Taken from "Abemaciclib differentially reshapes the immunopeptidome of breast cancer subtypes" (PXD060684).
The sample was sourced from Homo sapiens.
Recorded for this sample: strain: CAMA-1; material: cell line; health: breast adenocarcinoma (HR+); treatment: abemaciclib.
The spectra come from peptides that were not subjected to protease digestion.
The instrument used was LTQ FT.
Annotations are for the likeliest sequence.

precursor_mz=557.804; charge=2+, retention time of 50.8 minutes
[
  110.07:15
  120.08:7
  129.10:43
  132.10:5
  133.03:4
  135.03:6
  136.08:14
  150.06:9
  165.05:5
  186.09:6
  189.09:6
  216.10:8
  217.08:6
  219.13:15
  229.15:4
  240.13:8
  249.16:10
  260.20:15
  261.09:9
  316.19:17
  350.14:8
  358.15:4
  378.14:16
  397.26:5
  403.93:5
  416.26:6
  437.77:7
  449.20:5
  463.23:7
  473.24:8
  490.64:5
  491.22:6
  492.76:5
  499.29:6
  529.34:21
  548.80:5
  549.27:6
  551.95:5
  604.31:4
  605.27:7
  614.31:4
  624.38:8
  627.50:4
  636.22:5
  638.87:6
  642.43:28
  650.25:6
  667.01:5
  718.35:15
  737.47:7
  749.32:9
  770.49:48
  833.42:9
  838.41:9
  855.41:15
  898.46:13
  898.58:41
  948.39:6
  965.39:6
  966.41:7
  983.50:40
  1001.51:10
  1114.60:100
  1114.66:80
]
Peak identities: imm H (110.07), y1+ (132.10), y2+ (260.20), a3+ (350.14), b3+ (378.14), y3+ (397.26), y7++ (437.77), a4+ (463.23), b4+ (491.22), p-H2O++ (548.80), b5+ (605.27), y5+ (624.38), b6+ (718.35), y6+ (737.47), b7+ (855.41), b8+ (983.50), p+ (1114.60)
Likeliest peptide: [Gln->pyro-Glu]-QEHINIHKL
P(correct): 0.99
Modifications: cyclisation to pyroglutamate on the N-terminus | Elemental formula: C50H79N15O14 | Theoretical neutral mass: 1113.5931 Da | Matched intensity: 34% | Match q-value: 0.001 | Protein: Src substrate cortactin (CTTN, Q14247) | Position in protein: 50-58 | Residues whose order the peaks leave open: Q1-E2